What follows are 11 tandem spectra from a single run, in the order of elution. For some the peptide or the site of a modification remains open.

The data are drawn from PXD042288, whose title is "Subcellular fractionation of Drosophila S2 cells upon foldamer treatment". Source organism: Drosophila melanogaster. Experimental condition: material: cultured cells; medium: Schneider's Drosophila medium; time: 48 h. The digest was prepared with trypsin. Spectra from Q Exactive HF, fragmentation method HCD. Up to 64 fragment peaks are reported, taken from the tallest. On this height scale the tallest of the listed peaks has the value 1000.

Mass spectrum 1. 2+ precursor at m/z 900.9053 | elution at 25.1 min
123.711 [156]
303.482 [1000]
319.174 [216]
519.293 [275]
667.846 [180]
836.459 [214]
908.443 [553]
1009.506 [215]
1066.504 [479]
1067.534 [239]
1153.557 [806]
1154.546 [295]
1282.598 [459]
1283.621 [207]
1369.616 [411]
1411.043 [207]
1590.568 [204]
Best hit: AGGTGSSESGTGSSSASISGR selected as M+1
Confidence: fairly confident
Modified residues: none
Bonds covered: 8 of 20
From protein: MIP18 family protein galla-1 (galla-1, Q9V968)
Location: 33-53
Neutral mass: 1799.796 Da (M+1 peak)
Fragment ions: 1153.56: y_13, 908.44: y_10, 1066.50: y_12, 1282.60: y_14, 1369.62: y_15, 519.29: y_5, 319.17: y_3, 1009.51: y_11

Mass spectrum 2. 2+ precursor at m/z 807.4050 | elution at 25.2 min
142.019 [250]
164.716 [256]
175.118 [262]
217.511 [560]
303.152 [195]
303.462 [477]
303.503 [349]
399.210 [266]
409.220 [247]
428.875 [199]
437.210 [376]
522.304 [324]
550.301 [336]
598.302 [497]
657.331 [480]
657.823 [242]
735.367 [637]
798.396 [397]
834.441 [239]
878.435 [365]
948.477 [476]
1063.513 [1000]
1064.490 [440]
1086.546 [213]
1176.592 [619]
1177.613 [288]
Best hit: LGEHLDNVHAQSHR selected as M+1
Confidence: confident
Modified residues: none
Bonds covered: 10 of 13
From protein: Protein misato (mst, O01939)
Location: 522-535
Neutral mass: 1612.795 Da (M+1 peak)
Fragment ions: 1063.51: y_9, 735.37: y_6, 1176.59: y_10, 598.30: y_5, 657.33: y_11(2+), 948.48: y_8, 798.40: precursor-17(2+), 437.21: b_4, 878.44: b_8, 550.30: b_5, 522.30: a_5, 399.21: y_3, 175.12: y_1, 409.22: a_4, 834.44: y_7, 1086.55: b_10

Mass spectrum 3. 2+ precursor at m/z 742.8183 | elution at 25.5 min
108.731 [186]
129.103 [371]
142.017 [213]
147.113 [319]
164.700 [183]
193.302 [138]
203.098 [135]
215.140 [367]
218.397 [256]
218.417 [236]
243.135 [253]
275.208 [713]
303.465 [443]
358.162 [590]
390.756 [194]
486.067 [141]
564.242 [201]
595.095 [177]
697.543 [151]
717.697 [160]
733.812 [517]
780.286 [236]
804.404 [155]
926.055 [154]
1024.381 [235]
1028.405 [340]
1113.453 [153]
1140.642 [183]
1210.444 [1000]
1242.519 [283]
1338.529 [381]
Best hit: IEDVGEDEDADKK plus a sodium ion in place of a proton (+21.982 Da), site not determined
Confidence: fairly confident
From protein: Heat shock protein 83 (Hsp83, P02828)
Location: 243-255
Neutral mass: 1483.622 Da
Fragment ions: 1210.44: b_11, 275.21: y_2, 358.16: b_3, 733.81: precursor-18(2+), 1338.53: b_12, 129.10: y_1-18, 215.14: a_2, 1028.41: y_9, 147.11: y_1, 1242.52: y_11, 243.14: b_2, 1024.38: b_9, 564.24: y_10(2+)

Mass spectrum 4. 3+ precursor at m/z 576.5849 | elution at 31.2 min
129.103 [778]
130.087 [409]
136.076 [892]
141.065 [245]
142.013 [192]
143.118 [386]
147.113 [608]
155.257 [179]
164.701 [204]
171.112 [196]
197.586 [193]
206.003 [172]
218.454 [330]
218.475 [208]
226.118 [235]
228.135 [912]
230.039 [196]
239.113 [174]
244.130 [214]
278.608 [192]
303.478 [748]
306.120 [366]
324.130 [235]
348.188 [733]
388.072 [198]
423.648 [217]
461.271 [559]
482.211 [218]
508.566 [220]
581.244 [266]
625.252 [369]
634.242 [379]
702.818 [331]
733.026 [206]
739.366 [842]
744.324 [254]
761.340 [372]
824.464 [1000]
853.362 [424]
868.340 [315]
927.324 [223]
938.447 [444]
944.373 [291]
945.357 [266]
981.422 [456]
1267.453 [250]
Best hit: GEHTEAEGGVYDISNK, carrying a sodium ion in place of a proton (+21.982 Da) at an undetermined site
Confidence: tentative
Neutral mass: 1726.733 Da
Fragment ions: 136.08: immonium Y, 129.10: y_1-18, 348.19: y_3, 147.11: y_1, 461.27: y_4, 130.09: y_1-17, 634.24: b_12(2+), 761.34: y_6, 625.25: b_6, 306.12: b_3-18, 702.82: y_13(2+), 868.34: b_9, 581.24: y_5-17, 744.32: y_6-17, 324.13: b_3, 244.13: y_2-17

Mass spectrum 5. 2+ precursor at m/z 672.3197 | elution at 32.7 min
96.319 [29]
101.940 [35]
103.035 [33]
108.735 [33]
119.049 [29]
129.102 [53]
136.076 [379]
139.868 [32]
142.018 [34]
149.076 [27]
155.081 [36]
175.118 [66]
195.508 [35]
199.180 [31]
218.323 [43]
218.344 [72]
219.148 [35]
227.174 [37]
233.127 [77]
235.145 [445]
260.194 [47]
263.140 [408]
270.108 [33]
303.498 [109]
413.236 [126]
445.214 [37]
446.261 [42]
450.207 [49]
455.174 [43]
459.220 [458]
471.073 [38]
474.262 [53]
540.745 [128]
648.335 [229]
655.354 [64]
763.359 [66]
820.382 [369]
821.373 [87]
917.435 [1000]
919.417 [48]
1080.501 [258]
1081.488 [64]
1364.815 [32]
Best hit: YVYPGDSSPTTR selected as M+1
Confidence: confident
Modified residues: none
Bonds covered: 7 of 11
Neutral mass: 1342.625 Da (M+1 peak)
Fragment ions: 917.44: y_9, 459.22: y_9(2+), 235.15: a_2, 263.14: b_2, 136.08: immonium Y, 820.38: y_8, 1080.50: y_10, 648.34: y_6, 540.75: y_10(2+), 175.12: y_1, 763.36: y_7, 474.26: y_4, 450.21: y_9-18(2+), 155.08: PG internal, 270.11: PGD internal

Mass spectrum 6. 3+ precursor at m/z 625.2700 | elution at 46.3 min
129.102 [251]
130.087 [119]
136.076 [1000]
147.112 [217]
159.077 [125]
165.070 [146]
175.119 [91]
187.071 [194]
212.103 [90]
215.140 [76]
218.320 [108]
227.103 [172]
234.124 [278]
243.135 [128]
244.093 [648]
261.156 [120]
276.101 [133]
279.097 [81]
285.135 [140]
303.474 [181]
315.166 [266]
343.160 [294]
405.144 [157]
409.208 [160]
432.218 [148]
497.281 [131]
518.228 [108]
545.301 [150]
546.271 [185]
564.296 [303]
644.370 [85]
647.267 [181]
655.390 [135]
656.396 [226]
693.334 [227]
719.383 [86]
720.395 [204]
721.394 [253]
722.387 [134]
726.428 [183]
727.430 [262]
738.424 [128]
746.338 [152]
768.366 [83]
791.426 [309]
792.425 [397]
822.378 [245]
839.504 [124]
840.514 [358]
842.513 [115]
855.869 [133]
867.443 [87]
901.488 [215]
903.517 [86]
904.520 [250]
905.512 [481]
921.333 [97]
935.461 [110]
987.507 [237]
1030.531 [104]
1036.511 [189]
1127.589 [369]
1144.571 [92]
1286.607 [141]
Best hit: YDN[+0.9840]GHSYTLEFHFDK
Confidence: fairly confident
Modified residues: deamidation on N3
Bonds covered: 10 of 14
From protein: Nucleosome assembly protein NAP-1 (Nap1, Q24150)
Location: 182-196
Neutral mass: 1872.788 Da
Fragment ions: 136.08: immonium Y, 129.10: y_1-18, 822.38: y_6, 693.33: y_5, 147.11: y_1, 1036.51: y_8, 546.27: y_4, 409.21: y_3, 1286.61: y_10, 855.87: y_14(2+), 130.09: y_1-17, 935.46: y_7, 921.33: b_8-18, 279.10: b_2

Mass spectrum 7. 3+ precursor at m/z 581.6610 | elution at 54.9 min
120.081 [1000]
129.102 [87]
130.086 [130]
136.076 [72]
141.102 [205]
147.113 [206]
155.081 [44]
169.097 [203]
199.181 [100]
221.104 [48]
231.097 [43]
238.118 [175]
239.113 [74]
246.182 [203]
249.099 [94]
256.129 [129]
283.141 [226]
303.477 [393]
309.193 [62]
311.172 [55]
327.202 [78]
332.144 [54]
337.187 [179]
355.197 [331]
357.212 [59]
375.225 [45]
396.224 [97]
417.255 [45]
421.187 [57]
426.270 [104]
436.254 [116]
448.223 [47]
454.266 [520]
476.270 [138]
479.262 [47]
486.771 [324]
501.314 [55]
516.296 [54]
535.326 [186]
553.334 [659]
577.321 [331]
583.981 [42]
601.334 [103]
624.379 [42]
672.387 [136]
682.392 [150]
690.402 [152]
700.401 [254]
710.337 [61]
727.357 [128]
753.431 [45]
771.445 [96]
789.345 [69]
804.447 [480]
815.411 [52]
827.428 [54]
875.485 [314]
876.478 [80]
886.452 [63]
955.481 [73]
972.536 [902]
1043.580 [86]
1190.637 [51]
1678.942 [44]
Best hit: PGTVVVFAPANITTEVK
Confidence: confident
Modified residues: none
Bonds covered: 15 of 16
From protein: Elongation factor 1-alpha 1 (eEF1alpha1, P08736)
Location: 274-290
Neutral mass: 1741.961 Da
Fragment ions: 120.08: immonium F, 972.54: y_9, 553.33: b_6, 454.27: b_5, 804.45: y_7, 355.20: b_4, 577.32: y_5, 486.77: y_9(2+), 875.49: y_8, 700.40: b_7, 283.14: PAN internal, 147.11: y_1, 141.10: AP-28 internal, 169.10: AP internal, 246.18: y_2, 535.33: b_6-18, 337.19: b_4-18, 238.12: b_3-18, 690.40: y_6, 682.39: b_7-18, 476.27: y_4, 672.39: y_6-18, 130.09: y_1-17, 256.13: b_3, 436.25: b_5-18, 426.27: a_5, 396.22: PANI internal, 771.45: b_8, 129.10: y_1-18, 1043.58: y_10, 327.20: a_4, 357.21: y_3-18, 332.14: TTE internal, 1190.64: y_11, 753.43: b_8-18, 375.23: y_3, 155.08: b_2, 231.10: TE internal

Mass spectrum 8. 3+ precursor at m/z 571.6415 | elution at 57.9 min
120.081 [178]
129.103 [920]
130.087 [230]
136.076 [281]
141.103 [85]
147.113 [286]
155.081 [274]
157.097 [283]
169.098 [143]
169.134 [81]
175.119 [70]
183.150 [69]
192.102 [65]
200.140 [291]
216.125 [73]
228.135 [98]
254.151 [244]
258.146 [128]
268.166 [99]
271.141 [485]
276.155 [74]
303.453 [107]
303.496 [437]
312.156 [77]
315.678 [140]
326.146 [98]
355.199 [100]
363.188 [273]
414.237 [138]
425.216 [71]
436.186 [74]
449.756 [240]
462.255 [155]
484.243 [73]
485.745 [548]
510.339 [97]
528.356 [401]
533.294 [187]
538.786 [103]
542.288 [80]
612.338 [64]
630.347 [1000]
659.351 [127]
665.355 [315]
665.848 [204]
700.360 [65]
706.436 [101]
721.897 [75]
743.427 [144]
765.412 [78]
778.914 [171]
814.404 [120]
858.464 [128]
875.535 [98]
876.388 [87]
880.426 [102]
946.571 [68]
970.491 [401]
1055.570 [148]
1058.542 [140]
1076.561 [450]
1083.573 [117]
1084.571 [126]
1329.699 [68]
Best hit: GVNLPGVPVDLPAVSEK with a sodium ion in place of a proton (+21.982 Da); the site is not settled
Confidence: fairly confident
From protein: Pyruvate kinase (Pyk, O62619)
Location: 211-227
Neutral mass: 1711.903 Da
Fragment ions: 630.35: y_6, 129.10: a_2, 271.14: b_3, 1076.56: y_10, 970.49: b_10, 665.36: y_13(2+), 200.14: NL-28 internal, 147.11: y_1, 157.10: b_2, 155.08: PG internal, 363.19: y_3, 254.15: PGV internal, 130.09: y_1-17, 533.29: y_5, 778.91: y_15(2+), 462.26: y_4, 743.43: y_7, 169.10: PA internal, 315.68: y_6(2+), 1058.54: y_10-18, 258.15: y_2-18, 1084.57: b_11 isotope, 1083.57: b_11, 538.79: y_10(2+), 880.43: y_8, 355.20: PAVS internal, 268.17: LPG internal, 228.14: NL internal, 141.10: PA-28 internal, 721.90: y_14(2+), 276.16: y_2, 484.24: PAVSE internal, 1329.70: y_13, 612.34: y_6-18

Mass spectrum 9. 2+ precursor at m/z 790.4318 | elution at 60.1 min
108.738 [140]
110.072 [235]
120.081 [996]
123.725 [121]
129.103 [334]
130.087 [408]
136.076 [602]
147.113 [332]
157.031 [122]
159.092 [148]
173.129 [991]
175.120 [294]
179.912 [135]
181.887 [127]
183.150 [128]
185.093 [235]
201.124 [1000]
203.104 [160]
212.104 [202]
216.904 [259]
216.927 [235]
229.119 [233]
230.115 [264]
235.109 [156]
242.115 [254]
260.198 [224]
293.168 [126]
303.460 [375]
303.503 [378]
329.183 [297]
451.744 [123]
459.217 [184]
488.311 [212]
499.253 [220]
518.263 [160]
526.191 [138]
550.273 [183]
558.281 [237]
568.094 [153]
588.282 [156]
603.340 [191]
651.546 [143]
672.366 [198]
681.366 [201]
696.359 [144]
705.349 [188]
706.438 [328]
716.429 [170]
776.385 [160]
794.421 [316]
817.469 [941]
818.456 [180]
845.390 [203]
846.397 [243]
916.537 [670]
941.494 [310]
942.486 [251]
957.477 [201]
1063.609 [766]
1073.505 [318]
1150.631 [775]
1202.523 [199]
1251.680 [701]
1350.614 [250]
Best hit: SLQTSFVTLDEVIK
Confidence: confident
Modified residues: none
Bonds covered: 11 of 13
From protein: V-type proton ATPase subunit D 1 (Vha36-1, Q9V7D2)
Location: 150-163
Neutral mass: 1578.849 Da
Fragment ions: 201.12: b_2, 120.08: immonium F, 173.13: a_2, 817.47: y_7, 1150.63: y_10, 1063.61: y_9, 1251.68: y_11, 916.54: y_8, 130.09: y_1-17, 129.10: y_1-18, 147.11: y_1, 329.18: b_3, 230.12: QT internal, 229.12: LD internal, 260.20: y_2, 499.25: b_5-18, 488.31: y_4, 212.10: QT-18 internal, 681.37: y_12-18(2+), 603.34: y_5, 716.43: y_6, 235.11: SF internal

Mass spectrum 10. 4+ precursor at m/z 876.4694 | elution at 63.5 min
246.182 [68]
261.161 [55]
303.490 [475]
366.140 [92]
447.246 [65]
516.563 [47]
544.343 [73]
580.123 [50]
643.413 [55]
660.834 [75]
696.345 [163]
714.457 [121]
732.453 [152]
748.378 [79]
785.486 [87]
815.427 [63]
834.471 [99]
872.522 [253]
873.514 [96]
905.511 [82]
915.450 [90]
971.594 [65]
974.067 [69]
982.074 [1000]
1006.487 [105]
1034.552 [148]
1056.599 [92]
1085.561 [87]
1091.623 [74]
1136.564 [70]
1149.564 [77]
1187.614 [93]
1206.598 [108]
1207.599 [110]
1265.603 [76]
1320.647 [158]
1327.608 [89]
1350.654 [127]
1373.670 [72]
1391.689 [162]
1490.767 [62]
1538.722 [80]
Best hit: LVILHEEAEDGNAM[+15.9949]PDLSRPVQVVSAAVANLVK selected as M+2
Confidence: fairly confident
Modified residues: oxidation on M14
Bonds covered: 15 of 32
From protein: Vinculin (Vinc, O46037)
Location: 23-55
Neutral mass: 3501.848 Da (M+2 peak)
Fragment ions: 982.07: y_19(2+), 872.52: y_9, 696.35: b_13(2+), 1391.69: b_13, 1320.65: b_12, 1034.55: b_9, 714.46: y_7, 1207.60: b_22-17(2+), 1206.60: b_11, 834.47: b_7, 785.49: y_8, 905.51: b_8, 1538.72: b_14, 1149.56: b_10, 660.83: b_12(2+), 544.34: y_5, 1373.67: b_13-18, 246.18: y_2, 971.59: y_10, 643.41: y_6

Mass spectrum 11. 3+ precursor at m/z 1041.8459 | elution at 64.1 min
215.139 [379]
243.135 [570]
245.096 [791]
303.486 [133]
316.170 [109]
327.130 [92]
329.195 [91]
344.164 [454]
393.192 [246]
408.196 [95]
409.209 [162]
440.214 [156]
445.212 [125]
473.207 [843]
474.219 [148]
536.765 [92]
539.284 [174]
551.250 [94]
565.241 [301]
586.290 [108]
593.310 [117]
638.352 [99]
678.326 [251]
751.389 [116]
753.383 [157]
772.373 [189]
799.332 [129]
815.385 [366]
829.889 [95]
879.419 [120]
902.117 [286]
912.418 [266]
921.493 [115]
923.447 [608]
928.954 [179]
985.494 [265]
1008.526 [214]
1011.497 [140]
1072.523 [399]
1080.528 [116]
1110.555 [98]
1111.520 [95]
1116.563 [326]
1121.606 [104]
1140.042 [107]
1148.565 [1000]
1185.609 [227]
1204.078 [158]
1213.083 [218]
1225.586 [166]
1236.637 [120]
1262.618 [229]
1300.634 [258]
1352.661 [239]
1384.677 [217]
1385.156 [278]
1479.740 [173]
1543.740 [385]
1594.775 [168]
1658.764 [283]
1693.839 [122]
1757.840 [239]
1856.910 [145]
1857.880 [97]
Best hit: ELLPMVEPDN[+0.9840]IIVDGWDISGLHLGDAM[+15.9949]R selected as M+1
Confidence: leaning
Other contenders: ELLPMVEPDNIIVDGWDISGLHLGDAM[+15.9949]R selected as M+2 (doubtful)
From protein: Inositol-3-phosphate synthase (Inos, O97477)
Location: 128-155
Neutral mass: 3122.516 Da (M+1 peak)
Fragment ions for the leading candidate: 243.14: b_2, 1072.52: y_10, 1543.74: y_14, 215.14: a_2, 815.39: y_7, 565.24: y_5, 1658.76: y_15, 985.49: y_9, 1300.63: y_12, 678.33: y_6, 393.19: y_3, 1757.84: y_16, 1185.61: y_11, 1008.53: y_10-64, 772.37: y_14(2+), 1479.74: y_14-64, 1594.78: y_15-64, 1693.84: y_16-64, 879.42: y_16(2+), 1236.64: y_12-64, 593.31: y_11(2+), 751.39: y_7-64, 921.49: y_9-64, 1121.61: y_11-64, 829.89: y_15(2+), 408.20: y_7(2+), 536.77: y_10(2+), 329.20: y_3-64